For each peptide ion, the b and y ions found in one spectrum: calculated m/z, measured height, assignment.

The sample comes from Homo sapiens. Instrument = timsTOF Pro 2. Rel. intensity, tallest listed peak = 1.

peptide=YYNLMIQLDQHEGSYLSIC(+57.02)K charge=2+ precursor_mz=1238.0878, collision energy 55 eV
'307.143','1.00'(y2) '927.460','0.99'(y8) '554.261','0.86'(b4) '685.301','0.79'(b5) '798.385','0.69'(b6)
'507.260','0.50'(y4) '1436.647','0.29'(y12)

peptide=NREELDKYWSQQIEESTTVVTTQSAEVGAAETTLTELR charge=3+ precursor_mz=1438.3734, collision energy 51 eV
'1383.664','1.00'(b23++) '1161.611','0.86'(y11) '757.348','0.69'(b6) '885.442','0.51'(b7) '1033.552','0.33'(y9)
'1547.791','0.25'(y15)

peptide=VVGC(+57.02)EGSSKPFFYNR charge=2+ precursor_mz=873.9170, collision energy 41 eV
'689.292','1.00'(b7) '545.239','0.98'(b5) '1202.595','0.97'(y10) '416.196','0.87'(b4) '452.225','0.82'(y3)
'904.419','0.80'(b9) '843.415','0.64'(y6) '599.294','0.51'(y4) '1058.542','0.42'(y8) '746.362','0.38'(y5)
'1331.638','0.10'(y11)

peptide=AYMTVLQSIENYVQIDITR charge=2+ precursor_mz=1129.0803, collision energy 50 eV
'745.420','1.00'(y6) '366.148','0.92'(b3) '504.278','0.88'(y4) '467.196','0.75'(b4) '566.264','0.72'(b5)
'844.489','0.62'(y7) '389.251','0.59'(y3) '1250.638','0.58'(y10) '617.362','0.56'(y5) '1450.754','0.56'(y12)
'1250.609','0.52'(b11) '679.348','0.49'(b6) '1691.896','0.49'(y14) '1512.740','0.48'(b13) '1578.812','0.47'(y13)
'807.407','0.37'(b7) '1136.566','0.35'(b10) '1121.595','0.33'(y9) '1363.722','0.18'(y11) '1007.552','0.07'(y8)

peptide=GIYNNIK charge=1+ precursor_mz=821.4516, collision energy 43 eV
'260.197','1.00'(y2) '374.240','0.96'(y3) '562.262','0.83'(b5) '488.283','0.65'(y4) '448.219','0.59'(b4)
'675.346','0.45'(b6)

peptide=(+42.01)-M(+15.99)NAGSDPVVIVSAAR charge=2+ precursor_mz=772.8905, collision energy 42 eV
'911.567','1.00'(y9) '304.096','0.69'(b2) '1113.626','0.59'(y11) '404.225','0.40'(y4) '432.155','0.39'(b4)
'1026.594','0.39'(y10) '731.266','0.37'(b7) '814.515','0.34'(y8) '715.446','0.34'(y7) '1241.685','0.32'(y13)
'616.378','0.30'(y6) '1170.648','0.30'(y12) '634.214','0.25'(b6) '503.294','0.22'(y5) '1355.728','0.21'(y14)
'830.335','0.19'(b8) '375.133','0.18'(b3) '190.053','0.04'(b1) '929.403','0.04'(b9)

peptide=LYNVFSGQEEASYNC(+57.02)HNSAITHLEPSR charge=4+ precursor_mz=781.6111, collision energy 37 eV
'781.388','1.00'(b7) '1050.939','0.98'(b18++) '1043.474','0.87'(y18++) '1107.995','0.68'(y19++) '1318.595','0.64'(b23++)
'1224.633','0.61'(y11) '1244.051','0.61'(y22++) '1200.535','0.57'(y21++) '839.437','0.57'(y7) '601.330','0.56'(y5)
'637.334','0.52'(b5) '1317.586','0.44'(y23++)